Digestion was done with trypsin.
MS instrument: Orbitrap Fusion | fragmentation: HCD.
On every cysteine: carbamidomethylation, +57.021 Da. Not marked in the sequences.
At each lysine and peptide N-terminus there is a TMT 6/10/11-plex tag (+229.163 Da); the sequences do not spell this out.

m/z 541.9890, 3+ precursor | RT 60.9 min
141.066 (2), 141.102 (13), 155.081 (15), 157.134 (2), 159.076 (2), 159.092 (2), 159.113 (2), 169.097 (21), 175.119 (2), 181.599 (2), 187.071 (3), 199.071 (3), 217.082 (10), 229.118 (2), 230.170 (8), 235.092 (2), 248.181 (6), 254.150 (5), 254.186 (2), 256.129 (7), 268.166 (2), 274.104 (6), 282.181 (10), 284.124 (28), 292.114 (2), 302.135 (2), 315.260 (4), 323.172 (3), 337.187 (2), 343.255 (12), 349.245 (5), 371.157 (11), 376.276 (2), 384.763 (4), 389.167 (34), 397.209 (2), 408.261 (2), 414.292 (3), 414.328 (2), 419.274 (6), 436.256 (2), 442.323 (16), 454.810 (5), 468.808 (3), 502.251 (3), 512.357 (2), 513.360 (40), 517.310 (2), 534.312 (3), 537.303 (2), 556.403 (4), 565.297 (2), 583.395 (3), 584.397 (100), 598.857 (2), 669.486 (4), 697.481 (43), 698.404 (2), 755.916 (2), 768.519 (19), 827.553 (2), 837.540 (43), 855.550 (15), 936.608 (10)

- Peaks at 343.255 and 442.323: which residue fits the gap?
  With a residue mass of 99.068, valine (V) matches the gap of 99.068.

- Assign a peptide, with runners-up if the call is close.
  LVAALASVPALPGES (confident)

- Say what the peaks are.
  141.066  internal-AS-H2O
141.102  internal-PA-CO
155.081  internal-PG
159.076  internal-AS
169.097  internal-PA
187.071  internal-GE
217.082  y2-H2O+
230.170  intact tag
235.092  y2+
268.166  internal-VPA
274.104  y3-H2O+
282.181  internal-PAL
284.124  internal-PGE
292.114  y3+
315.260  a1+
343.255  b1+
371.157  y4-H2O+
389.167  y4+
397.209  internal-LPGE
414.328  a2+
436.256  internal-PALPG
442.323  b2+
502.251  y5+
513.360  b3+
556.403  a4+
565.297  internal-PALPGE
584.397  b4+
669.486  a5+
697.481  b5+
768.519  b6+
827.553  a7+
837.540  b7-H2O+
855.550  b7+
936.608  b8-H2O+